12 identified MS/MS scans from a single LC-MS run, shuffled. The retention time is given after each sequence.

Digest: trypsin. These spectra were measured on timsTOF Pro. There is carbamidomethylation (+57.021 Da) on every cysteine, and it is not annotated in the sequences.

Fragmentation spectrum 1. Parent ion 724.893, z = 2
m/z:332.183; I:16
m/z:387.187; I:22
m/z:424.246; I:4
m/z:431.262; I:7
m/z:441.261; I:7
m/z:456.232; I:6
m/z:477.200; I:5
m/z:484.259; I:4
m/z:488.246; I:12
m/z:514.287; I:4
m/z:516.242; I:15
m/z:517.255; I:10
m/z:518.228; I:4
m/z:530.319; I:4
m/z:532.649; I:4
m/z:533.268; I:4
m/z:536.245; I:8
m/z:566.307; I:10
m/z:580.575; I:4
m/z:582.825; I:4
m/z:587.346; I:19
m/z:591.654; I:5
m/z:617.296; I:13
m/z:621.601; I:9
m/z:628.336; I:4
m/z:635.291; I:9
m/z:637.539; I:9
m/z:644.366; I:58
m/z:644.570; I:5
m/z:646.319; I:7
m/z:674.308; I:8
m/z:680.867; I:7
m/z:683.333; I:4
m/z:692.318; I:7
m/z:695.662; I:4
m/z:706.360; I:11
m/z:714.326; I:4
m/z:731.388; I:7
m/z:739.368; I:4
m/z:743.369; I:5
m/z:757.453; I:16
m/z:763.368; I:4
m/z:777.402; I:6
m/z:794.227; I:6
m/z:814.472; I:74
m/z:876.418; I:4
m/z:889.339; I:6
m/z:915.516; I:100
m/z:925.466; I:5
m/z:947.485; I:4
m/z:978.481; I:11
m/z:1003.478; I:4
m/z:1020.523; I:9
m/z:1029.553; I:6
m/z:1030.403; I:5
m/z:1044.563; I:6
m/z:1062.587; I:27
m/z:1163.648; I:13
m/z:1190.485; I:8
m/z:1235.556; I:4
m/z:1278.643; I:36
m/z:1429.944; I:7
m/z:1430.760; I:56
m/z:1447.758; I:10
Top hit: AVDTFTGIGGVVGQK - very strong
Identified fragments:
  387.187 b4+
  431.262 y4+
  516.242 b5-H2O+
  530.319 y5+
  587.346 y6+
  617.296 b6-H2O+
  635.291 b6+
  644.366 y7+
  674.308 b7-H2O+
  692.318 b7+
  757.453 y8+
  814.472 y9+
  915.516 y10+
  1044.563 y11-H2O+
  1062.587 y11+
  1163.648 y12+
  1278.643 y13+
tR = 56.0 min

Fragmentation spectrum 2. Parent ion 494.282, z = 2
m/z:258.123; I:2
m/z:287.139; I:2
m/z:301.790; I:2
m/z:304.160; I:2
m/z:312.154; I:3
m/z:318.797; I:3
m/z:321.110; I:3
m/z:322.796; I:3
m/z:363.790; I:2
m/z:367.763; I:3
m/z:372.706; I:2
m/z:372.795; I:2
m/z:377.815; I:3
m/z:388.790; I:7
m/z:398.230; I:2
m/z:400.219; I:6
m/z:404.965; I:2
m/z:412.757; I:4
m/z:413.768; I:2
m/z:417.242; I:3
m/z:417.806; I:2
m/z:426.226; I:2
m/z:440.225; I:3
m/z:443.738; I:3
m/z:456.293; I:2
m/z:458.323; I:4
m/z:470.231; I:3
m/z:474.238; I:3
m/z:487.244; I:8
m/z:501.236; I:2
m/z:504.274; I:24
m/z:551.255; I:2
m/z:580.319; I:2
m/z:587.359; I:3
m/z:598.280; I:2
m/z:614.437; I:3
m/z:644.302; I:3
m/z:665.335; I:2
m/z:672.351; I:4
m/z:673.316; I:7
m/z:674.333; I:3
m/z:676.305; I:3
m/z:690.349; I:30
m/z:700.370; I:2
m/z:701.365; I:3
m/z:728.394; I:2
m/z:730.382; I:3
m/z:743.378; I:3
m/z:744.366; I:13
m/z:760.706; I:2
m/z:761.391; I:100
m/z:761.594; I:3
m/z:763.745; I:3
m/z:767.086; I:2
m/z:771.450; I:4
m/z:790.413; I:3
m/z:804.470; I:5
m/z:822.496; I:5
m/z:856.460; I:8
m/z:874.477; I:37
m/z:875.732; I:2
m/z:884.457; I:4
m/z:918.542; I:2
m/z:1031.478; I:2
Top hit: IIAWSLER - very strong
Identified fragments:
  258.123 internal AW
  304.160 y2+
  400.219 y3-NH3+
  417.242 y3+
  487.244 y4-NH3+
  504.274 y4+
  672.351 y5-H2O+
  673.316 y5-NH3+
  690.349 y5+
  743.378 y6-H2O+
  744.366 y6-NH3+
  761.391 y6+
  856.460 y7-H2O+
  874.477 y7+
tR = 52.8 min

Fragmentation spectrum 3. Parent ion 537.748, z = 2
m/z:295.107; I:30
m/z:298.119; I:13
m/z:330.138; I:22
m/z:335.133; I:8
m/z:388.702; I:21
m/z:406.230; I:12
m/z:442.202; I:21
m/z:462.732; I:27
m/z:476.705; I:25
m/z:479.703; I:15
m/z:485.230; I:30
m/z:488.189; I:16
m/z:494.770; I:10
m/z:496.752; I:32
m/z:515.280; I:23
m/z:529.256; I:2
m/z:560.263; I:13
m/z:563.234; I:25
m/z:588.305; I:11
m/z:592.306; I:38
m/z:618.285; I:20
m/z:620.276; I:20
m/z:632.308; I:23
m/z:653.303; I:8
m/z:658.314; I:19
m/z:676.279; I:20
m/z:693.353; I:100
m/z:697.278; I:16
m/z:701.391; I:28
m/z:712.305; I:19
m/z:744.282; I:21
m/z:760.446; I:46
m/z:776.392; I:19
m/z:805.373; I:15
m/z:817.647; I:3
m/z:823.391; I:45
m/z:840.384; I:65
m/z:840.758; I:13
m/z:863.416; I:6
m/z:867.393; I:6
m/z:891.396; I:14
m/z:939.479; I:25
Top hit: SFM[+15.9949]TWATSK - very strong
Identified fragments:
  406.230 y4+
  485.230 y8-H2O++
  592.306 y5+
  693.353 y6+
  776.392 y7-CH4SO+
  840.384 y7+
tR = 31.2 min

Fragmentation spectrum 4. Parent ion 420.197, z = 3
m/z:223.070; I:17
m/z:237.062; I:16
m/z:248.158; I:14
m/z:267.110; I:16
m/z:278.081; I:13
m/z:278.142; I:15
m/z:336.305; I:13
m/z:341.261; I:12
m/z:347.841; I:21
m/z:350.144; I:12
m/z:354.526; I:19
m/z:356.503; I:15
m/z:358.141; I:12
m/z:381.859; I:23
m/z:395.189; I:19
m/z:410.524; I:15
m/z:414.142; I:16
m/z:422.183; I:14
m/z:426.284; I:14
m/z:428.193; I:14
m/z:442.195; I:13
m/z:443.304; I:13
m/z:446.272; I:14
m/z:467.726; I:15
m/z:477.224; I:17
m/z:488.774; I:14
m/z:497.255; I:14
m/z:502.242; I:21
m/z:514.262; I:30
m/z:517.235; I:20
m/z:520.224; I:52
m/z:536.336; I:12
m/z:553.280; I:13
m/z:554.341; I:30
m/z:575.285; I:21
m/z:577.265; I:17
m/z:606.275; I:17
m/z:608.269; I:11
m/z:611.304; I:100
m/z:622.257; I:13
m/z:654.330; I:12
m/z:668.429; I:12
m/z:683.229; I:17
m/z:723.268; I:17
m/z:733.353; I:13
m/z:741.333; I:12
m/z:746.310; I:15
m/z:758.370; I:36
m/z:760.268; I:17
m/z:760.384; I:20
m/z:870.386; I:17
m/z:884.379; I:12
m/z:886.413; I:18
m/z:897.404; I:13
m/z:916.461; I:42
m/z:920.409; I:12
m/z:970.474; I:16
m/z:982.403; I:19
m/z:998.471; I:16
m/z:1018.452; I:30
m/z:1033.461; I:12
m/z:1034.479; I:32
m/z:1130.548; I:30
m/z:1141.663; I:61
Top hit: GAPM[+15.9949]QFPEHTK - very strong
Identified fragments:
  248.158 y2+
  514.262 y4+
  517.235 y8++
  611.304 y5+
  741.333 y6-NH3+
  758.370 y6+
  886.413 y7+
  1033.461 y8+
tR = 12.2 min

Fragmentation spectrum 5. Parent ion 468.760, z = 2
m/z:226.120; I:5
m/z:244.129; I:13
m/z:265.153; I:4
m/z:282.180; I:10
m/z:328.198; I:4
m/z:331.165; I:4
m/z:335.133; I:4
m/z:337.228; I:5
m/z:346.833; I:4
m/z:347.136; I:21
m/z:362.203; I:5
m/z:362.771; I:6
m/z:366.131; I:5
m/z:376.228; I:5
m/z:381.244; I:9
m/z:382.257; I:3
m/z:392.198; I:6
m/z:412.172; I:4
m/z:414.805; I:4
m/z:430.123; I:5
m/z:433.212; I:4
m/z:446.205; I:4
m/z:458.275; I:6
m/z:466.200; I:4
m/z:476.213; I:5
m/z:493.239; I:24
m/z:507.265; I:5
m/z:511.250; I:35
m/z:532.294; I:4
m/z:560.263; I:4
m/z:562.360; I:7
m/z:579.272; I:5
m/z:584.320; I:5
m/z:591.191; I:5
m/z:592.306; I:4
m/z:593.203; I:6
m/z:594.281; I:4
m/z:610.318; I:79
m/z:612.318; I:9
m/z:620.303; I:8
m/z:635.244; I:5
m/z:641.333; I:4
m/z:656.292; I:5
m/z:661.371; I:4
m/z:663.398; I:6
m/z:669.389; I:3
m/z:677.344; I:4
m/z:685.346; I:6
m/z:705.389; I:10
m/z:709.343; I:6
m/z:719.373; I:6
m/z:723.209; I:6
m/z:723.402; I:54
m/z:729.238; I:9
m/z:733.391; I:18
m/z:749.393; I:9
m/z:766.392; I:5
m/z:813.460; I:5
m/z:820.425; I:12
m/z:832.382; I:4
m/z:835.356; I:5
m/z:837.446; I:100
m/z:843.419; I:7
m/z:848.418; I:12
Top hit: VNIVYSNK - very strong
Identified fragments:
  244.129 y2-NH3+
  362.203 y6++
  493.239 y4-H2O+
  511.250 y4+
  592.306 y5-H2O+
  610.318 y5+
  705.389 y6-H2O+
  723.402 y6+
  820.425 y7-NH3+
  837.446 y7+
tR = 20.0 min

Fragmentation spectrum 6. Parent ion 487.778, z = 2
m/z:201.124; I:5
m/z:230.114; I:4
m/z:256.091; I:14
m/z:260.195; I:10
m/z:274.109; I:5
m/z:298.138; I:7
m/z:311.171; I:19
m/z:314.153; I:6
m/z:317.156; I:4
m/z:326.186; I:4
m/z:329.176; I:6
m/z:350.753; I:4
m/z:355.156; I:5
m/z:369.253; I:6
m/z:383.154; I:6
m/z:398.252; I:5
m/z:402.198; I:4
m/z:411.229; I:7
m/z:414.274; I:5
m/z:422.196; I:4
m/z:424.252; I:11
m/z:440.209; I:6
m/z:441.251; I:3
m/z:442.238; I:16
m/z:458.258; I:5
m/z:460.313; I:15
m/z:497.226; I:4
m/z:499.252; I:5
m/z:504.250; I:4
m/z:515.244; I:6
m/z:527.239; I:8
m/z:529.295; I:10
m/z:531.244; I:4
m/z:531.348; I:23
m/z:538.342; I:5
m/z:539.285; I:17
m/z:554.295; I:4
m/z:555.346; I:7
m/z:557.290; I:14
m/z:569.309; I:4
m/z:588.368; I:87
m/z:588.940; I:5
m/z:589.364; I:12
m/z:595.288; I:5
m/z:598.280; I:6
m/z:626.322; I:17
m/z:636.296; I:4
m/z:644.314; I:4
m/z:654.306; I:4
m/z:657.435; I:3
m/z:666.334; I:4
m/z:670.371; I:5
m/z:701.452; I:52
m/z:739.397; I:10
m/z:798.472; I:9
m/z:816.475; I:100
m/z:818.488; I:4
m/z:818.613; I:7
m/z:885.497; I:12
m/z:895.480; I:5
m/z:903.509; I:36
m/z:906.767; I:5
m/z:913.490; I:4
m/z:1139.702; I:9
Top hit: ASDLGATVIK - very strong
Identified fragments:
  201.124 internal TV
  230.114 internal GAT
  256.091 b3-H2O+
  260.195 y2+
  460.313 y4+
  515.244 b6+
  531.348 y5+
  588.368 y6+
  598.280 b7-H2O+
  701.452 y7+
  798.472 y8-H2O+
  816.475 y8+
  885.497 y9-H2O+
  903.509 y9+
tR = 29.6 min

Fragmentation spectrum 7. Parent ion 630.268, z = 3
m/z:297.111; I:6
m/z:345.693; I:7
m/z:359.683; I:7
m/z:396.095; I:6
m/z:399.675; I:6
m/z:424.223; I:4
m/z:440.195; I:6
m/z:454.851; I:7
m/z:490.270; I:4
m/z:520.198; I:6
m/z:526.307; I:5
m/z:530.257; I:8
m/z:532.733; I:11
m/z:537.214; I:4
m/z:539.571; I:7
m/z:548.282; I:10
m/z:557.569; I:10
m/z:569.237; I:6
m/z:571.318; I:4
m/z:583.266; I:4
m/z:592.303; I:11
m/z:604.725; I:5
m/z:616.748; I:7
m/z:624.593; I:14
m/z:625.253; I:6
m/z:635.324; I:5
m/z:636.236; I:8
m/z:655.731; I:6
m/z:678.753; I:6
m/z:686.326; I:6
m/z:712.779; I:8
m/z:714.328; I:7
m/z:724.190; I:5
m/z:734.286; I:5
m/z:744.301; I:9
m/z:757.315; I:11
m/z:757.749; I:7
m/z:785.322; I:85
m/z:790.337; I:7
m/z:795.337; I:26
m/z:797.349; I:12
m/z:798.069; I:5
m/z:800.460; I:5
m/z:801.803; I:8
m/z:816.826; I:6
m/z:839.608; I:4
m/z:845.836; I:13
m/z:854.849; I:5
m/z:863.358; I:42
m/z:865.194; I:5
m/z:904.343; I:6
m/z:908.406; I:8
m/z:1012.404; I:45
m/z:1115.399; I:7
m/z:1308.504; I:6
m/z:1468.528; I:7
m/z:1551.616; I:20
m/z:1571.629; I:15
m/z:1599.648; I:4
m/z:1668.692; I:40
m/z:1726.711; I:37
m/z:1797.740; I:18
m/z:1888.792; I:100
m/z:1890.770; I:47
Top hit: YGVGRSPCGCCSQCLK - very strong
Identified fragments:
  548.282 y4+
  624.593 parent-NH3+++
  635.324 y5+
  678.753 y11++
  785.322 y13++
  795.337 y6+
  854.849 y15-NH3++
  863.358 y15++
  1012.404 y8+
  1551.616 y13-H2O+
  1668.692 y14+
tR = 21.2 min

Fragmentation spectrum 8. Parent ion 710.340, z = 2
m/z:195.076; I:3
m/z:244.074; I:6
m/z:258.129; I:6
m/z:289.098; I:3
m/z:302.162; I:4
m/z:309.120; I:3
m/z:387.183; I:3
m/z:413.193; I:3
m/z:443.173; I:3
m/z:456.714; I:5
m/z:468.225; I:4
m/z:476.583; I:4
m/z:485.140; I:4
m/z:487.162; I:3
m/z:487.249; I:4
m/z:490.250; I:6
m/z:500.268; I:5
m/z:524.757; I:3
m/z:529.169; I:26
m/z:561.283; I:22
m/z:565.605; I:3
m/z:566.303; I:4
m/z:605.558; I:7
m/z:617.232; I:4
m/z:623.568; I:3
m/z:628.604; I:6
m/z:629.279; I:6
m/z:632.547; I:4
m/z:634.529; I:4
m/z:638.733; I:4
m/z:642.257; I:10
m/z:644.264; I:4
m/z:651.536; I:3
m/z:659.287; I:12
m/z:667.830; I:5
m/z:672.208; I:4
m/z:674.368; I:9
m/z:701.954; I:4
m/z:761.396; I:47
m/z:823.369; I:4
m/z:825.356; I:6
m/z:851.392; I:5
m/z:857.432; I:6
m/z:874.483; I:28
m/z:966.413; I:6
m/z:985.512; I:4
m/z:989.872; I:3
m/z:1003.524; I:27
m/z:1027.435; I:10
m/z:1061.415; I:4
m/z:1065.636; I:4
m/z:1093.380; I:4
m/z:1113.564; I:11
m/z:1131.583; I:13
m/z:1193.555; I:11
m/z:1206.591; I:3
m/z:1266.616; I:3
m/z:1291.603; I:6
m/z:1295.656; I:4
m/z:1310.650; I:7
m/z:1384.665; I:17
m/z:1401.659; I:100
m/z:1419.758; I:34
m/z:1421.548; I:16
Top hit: QCQELSIADVEK - very strong
Identified fragments:
  289.098 b2+
  387.183 internal SIAD
  490.250 y4+
  529.169 b4-NH3+
  561.283 y5+
  566.303 y10++
  642.257 b5-NH3+
  659.287 b5+
  674.368 y6+
  761.396 y7+
  874.483 y8+
  985.512 y9-H2O+
  1003.524 y9+
  1027.435 b9-H2O+
  1113.564 y10-H2O+
  1131.583 y10+
  1291.603 y11+
tR = 42.9 min

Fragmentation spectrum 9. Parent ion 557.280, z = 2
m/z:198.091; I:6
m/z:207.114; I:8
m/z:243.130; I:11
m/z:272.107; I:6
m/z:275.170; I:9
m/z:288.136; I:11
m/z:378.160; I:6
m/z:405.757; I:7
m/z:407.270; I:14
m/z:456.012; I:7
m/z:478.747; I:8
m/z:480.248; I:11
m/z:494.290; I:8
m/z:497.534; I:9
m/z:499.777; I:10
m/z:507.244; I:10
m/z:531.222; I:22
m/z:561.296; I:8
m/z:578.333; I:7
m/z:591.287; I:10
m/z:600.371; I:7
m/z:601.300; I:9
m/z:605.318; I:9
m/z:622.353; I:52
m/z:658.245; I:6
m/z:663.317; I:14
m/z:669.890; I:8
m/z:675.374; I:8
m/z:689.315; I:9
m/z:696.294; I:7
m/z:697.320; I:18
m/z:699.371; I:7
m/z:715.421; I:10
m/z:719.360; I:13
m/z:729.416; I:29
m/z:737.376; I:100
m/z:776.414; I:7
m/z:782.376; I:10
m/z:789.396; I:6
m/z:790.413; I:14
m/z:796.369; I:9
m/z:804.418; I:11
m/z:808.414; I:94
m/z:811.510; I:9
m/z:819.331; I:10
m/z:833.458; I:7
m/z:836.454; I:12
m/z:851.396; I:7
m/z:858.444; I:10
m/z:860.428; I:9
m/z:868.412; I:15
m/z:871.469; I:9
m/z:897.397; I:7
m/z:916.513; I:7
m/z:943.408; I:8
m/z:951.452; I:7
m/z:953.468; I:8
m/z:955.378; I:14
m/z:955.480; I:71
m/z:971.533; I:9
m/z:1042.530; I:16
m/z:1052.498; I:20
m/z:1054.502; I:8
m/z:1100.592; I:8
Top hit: ASFADQSFLK - very strong
Identified fragments:
  288.136 b3-H2O+
  407.270 y3+
  494.290 y4+
  605.318 y5-NH3+
  622.353 y5+
  719.360 y6-H2O+
  737.376 y6+
  790.413 y7-H2O+
  808.414 y7+
  955.480 y8+
  1042.530 y9+
tR = 48.2 min

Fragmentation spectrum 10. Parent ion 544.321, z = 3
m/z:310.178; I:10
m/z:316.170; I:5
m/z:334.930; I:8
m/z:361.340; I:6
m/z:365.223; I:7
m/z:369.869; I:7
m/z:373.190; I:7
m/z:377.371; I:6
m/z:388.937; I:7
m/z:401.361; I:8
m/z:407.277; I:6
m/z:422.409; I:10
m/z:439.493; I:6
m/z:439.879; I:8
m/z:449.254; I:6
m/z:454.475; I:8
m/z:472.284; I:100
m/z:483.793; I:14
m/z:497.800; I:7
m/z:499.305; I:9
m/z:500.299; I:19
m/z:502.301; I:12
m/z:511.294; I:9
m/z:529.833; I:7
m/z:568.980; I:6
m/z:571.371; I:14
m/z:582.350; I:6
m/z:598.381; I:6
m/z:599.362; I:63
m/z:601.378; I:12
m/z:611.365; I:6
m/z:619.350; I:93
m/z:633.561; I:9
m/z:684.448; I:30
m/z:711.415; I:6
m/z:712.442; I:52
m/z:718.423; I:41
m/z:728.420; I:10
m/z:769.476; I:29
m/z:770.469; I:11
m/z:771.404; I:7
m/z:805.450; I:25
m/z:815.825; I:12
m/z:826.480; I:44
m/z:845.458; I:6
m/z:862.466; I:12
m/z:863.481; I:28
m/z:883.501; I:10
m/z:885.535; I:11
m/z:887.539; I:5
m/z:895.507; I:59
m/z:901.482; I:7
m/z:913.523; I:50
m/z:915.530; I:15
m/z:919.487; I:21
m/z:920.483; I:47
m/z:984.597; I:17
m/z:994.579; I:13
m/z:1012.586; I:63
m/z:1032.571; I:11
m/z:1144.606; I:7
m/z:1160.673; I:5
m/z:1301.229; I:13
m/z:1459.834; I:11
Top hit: VRPFVIGGSVFPISR - very strong
Identified fragments:
  310.178 y5++
  472.284 y4+
  497.800 b10-H2O++
  500.299 b4+
  511.294 y14+++
  571.371 a5+
  582.350 b5-NH3+
  599.362 b5+
  619.350 y5+
  684.448 a6+
  712.442 b6+
  718.423 y6+
  769.476 b7+
  805.450 y7+
  826.480 b8+
  845.458 y8-NH3+
  862.466 y8+
  895.507 b9-H2O+
  901.482 y9-H2O+
  913.523 b9+
  919.487 y9+
  984.597 a10+
  994.579 b10-H2O+
  1012.586 b10+
  1032.571 y10+
tR = 70.5 min

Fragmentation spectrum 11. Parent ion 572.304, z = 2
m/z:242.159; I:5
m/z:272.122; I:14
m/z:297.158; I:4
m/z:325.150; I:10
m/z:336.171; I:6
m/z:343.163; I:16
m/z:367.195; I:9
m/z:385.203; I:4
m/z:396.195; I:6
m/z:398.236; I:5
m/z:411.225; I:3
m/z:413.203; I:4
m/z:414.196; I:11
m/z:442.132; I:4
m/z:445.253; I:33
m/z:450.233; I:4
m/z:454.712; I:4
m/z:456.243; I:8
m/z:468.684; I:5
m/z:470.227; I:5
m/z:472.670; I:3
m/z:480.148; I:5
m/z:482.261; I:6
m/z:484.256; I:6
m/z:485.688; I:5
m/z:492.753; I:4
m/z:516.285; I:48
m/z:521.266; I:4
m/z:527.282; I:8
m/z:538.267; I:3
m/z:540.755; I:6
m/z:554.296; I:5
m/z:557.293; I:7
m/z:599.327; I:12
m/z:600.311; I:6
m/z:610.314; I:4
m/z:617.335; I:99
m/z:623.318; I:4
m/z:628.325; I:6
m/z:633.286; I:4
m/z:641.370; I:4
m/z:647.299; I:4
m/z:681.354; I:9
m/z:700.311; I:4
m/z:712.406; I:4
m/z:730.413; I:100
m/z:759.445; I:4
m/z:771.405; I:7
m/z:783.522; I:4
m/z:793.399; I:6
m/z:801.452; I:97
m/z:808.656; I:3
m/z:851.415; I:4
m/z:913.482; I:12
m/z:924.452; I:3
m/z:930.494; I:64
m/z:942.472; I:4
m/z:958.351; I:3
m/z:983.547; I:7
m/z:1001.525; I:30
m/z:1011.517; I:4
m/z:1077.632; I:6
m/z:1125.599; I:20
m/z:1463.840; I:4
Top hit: AAAEALTAAQAR - very strong
Identified fragments:
  272.122 internal AAE
  325.150 b4-H2O+
  343.163 b4+
  385.203 internal AEAL
  396.195 b5-H2O+
  414.196 b5+
  445.253 y4+
  492.753 y10-NH3++
  516.285 y5+
  527.282 b6+
  599.327 y6-H2O+
  600.311 y6-NH3+
  610.314 b7-H2O+
  617.335 y6+
  628.325 b7+
  681.354 b8-H2O+
  712.406 y7-H2O+
  730.413 y7+
  801.452 y8+
  913.482 y9-NH3+
  930.494 y9+
  1001.525 y10+
tR = 21.3 min

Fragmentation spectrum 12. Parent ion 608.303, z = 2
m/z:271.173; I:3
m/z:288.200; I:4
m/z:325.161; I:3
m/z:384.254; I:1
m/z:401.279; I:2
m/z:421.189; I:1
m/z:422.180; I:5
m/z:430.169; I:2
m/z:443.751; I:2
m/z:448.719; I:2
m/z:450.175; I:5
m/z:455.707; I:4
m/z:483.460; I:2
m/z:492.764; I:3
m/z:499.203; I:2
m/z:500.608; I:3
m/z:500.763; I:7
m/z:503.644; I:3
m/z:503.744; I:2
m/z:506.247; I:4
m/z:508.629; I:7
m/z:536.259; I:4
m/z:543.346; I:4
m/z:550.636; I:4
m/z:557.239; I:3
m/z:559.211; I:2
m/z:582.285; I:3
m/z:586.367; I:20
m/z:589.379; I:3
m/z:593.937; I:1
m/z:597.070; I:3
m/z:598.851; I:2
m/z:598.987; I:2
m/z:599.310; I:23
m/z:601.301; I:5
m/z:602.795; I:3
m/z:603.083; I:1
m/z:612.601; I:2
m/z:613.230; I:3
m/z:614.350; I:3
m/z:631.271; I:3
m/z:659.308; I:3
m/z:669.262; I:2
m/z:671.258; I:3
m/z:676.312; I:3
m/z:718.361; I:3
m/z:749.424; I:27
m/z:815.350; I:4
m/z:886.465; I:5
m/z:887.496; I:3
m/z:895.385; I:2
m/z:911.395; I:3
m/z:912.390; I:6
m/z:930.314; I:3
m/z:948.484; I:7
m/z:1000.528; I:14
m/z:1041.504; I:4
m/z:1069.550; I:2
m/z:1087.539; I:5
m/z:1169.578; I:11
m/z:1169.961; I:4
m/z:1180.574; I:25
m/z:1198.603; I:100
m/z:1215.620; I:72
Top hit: QSNHYGQIIR - strong
Identified fragments:
  271.173 y2-NH3+
  288.200 y2+
  384.254 y3-NH3+
  401.279 y3+
  443.751 y7++
  450.175 b4-NH3+
  455.707 b8-H2O++
  500.763 y8++
  586.367 y5+
  599.310 parent-H2O++
  613.230 b5-NH3+
  669.262 b6-H2O+
  749.424 y6+
  815.350 b7+
  911.395 b8-NH3+
  1000.528 y8+
  1041.504 b9+
  1069.550 y9-H2O+
  1087.539 y9+
  1215.620 parent+
tR = 13.8 min